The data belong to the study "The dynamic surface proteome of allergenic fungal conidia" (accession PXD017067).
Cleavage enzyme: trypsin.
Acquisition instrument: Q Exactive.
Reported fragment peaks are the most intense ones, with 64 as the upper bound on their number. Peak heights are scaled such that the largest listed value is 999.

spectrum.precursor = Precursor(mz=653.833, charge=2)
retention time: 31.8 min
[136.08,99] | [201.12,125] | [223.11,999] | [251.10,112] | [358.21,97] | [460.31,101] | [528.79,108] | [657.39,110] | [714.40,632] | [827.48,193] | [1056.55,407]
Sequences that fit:
1. SYGGDIGFVHVR (80%)
Precursor neutral mass: 1305.651 Da
Ion assignments: 657.39 -> y5, 714.40 -> y6, 827.48 -> y7, 1056.55 -> y10, 528.79 -> y10++, 251.10 -> b2, 223.11 -> a2, 136.08 -> imm. Y